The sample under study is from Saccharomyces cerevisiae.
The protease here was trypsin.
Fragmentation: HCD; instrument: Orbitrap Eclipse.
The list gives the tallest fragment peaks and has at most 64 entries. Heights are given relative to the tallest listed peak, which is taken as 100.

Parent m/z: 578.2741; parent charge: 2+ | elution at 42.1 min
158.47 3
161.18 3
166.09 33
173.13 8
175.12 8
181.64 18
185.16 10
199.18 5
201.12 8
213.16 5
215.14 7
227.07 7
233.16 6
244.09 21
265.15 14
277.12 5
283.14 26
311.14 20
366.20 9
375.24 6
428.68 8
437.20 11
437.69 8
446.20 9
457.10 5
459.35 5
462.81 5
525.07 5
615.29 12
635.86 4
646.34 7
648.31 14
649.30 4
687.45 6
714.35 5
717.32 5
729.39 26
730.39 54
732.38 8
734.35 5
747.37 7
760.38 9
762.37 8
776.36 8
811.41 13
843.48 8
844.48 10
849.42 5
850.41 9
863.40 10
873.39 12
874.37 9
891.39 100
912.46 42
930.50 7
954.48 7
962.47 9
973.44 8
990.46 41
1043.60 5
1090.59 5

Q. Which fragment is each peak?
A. y1 +F (166.09); y2 +V (265.15); y6 (811.41); y7 +T (912.46); b2 +DQ (244.09); b5 +TNR (615.29); b7 +FE (891.39); b7^2 (446.20); b8 +V (990.46); b2-NH3 (227.07); b7-H2O (873.39); b7-NH3 (874.37); b7-H2O^2 (437.20); b7-NH3^2 (437.69); b8-NH3 (973.44); a7 (863.40); a8 (962.47); int(FE) (277.12)

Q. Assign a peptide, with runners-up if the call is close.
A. DQTNRFEVF
How sure: 99%

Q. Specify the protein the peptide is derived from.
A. Transcription initiation factor TFIID subunit 11 (TAF11, Q04226), residues 134 to 142.

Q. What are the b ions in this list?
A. b2, b5, b7 and b8.

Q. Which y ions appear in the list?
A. y1, y2, y6 and y7.

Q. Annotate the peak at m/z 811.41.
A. m/z 811.41: y6, the last 6 residues (NRFEVF), charge 1+.